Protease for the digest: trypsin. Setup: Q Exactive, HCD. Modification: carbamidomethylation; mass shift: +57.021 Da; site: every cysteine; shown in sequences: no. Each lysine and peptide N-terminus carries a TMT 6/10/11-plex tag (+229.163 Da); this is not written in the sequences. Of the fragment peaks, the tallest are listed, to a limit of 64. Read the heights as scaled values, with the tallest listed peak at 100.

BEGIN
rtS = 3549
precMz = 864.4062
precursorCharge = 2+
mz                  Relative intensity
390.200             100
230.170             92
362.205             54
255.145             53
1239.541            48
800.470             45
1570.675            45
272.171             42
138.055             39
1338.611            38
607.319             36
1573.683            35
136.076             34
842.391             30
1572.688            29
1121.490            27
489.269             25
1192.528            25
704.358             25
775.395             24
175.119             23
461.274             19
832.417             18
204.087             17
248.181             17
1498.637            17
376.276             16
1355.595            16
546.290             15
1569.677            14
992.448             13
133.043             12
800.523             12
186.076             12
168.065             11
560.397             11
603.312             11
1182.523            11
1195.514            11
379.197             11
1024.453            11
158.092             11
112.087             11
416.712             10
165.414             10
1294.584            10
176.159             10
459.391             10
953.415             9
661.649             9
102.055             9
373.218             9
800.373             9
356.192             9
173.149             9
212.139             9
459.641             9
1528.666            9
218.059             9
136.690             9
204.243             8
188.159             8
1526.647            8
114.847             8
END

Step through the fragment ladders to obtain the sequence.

Precursor record: m/z 864.4062 | charge 2+ | neutral mass 1726.798 Da.

y series, read from the C-terminus, starting from water plus a proton (19.018):
y1 175.119: +156.101 = R
y2 272.171: +97.052 = P
y3 373.218: +101.047 = T
y5 607.319: +234.101 = a gap consistent with A + Y, or F + S, or H + P
y(n) 953.415: +346.096 = a gap consistent with C(+57.02) + W
y(n) 1024.453: +71.038 = A
y(n) 1182.523: +158.070 = a gap consistent with A + S, or G + T
y(n) 1239.541: +57.018 = G
y(n) 1338.611: +99.070 = V
What remains between the final y ion and the whole peptide (MH+)? 389.19 = C(+57.02) with the terminal +229.16

From the N-terminus, the b series, with one proton (1.007) as its origin:
b1 390.200: +389.193 = C(+57.02) with the terminal +229.16
b2 489.269: +99.069 = V
b3 546.290: +57.021 = G
b4 603.312: +57.022 = G
b5 704.358: +101.046 = T
b6 775.395: +71.037 = A
b7 832.417: +57.022 = G
b8 992.448: +160.031 = C(+57.02)
b9 1121.490: +129.042 = E
b10 1192.528: +71.038 = A
b11 1355.595: +163.067 = Y
Going from the last b ion to the whole peptide (MH+ minus water): 354.20 = a gap, not read here

Match: CVGGTAGCEAYTPR, calculated mass 1726.797 Da.

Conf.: very high, 99%
Annotated peaks:
- y1, 175.119
- y2, 272.171
- y3, 373.218
- y5, 607.319
- y8, 953.415
- y9, 1024.453
- y11, 1182.523
- y12, 1239.541
- y13, 1338.611
- b1, 390.200
- b2, 489.269
- b3, 546.290
- b4, 603.312
- b5, 704.358
- b6, 775.395
- b7, 832.417
- b8, 992.448
- b9, 1121.490
- b10, 1192.528
- b11, 1355.595
- y1-NH3, 158.092
- y2-NH3, 255.145
- y3-NH3, 356.192
- a1, 362.205
- a2, 461.274
- internal GC, 218.059
- Imm-E, 102.055
- Imm-R-NH3, 112.087
- Imm-C(cam), 133.043
- Imm-Y, 136.076
- whole tag, 230.170